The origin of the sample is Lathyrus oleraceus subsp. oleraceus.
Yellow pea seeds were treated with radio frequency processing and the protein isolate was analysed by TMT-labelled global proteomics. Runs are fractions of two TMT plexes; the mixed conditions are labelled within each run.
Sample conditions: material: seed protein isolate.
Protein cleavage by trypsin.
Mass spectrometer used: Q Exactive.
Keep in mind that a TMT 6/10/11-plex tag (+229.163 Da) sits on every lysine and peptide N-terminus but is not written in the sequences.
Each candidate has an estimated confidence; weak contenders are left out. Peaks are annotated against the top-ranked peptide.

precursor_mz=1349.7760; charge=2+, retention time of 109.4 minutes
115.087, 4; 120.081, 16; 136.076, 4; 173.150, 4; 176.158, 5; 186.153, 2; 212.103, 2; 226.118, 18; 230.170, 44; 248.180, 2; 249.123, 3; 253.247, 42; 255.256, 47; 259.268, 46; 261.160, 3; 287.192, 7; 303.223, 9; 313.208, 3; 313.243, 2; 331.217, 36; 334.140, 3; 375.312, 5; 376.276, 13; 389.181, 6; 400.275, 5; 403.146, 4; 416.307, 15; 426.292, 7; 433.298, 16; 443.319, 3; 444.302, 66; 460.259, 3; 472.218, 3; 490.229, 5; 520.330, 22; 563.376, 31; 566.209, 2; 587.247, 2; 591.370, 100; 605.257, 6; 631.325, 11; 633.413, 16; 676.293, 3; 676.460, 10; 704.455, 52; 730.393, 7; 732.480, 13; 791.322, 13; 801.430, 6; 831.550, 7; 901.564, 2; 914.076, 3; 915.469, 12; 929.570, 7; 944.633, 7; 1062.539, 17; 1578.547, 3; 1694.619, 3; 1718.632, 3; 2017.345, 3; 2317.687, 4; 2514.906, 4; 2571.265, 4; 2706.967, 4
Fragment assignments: 376.276 is y1 +K | 433.298 is y2 +G | 520.330 is y3 +S | 633.413 is y4 +L | 732.480 is y5 +V | 831.550 is y6 +V | 944.633 is y7 +L | 331.217 is b1 +T | 444.302 is b2 +L | 591.370 is b3 +F | 704.455 is b4 +L | 929.570 is b6 +PQ | 426.292 is b2-H2O | 303.223 is a1 | 416.307 is a2 | 563.376 is a3 | 676.460 is a4 | 226.118 is int(PQ) | 261.160 is int(LF) | 334.140 is int(ADF) | 389.181 is int(PQY) | 403.146 is int(TDAD) | 490.229 is int(PQYT) | 605.257 is int(PQYTD) | 676.293 is int(PQYTDA) | 120.081 is Imm-F | 136.076 is Imm-Y | 230.170 is intact tag
Top candidate: TLFLPQYTDADFILVVLSGK [toss-up]; else TIFLPQYTDADFILVVLSGK [toss-up]
These differ only by I and L, which have the same mass.
Measured neutral mass: 2697.537 Da